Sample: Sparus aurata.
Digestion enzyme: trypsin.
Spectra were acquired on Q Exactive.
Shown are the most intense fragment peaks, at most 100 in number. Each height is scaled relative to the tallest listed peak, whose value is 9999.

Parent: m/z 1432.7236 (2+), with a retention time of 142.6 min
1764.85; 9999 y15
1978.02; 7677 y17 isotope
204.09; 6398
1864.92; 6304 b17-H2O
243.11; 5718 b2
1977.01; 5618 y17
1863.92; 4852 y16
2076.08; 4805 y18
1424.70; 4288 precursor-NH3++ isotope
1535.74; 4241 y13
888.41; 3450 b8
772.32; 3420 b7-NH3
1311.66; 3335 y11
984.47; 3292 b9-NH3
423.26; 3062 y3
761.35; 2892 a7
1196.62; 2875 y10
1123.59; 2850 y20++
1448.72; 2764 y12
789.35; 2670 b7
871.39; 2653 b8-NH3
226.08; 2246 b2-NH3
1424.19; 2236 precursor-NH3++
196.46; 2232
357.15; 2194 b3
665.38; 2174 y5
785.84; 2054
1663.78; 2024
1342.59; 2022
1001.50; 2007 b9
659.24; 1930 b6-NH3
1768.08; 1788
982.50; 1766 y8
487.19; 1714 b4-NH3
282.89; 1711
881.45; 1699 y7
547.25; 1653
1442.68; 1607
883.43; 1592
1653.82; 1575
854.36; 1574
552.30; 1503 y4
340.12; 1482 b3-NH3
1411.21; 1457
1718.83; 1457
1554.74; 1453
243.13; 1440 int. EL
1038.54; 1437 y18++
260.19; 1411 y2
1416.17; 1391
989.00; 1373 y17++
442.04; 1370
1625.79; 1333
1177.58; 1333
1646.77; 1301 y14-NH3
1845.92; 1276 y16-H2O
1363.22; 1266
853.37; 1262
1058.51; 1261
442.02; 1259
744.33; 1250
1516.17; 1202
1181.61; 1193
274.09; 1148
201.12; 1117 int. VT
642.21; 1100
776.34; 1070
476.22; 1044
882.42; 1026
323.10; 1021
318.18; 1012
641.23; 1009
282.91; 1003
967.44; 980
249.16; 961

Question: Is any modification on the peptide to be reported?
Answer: No reportable modification.

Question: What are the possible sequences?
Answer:
1. NQNFDGIVLVTQSHDTLTSELEYLK	99%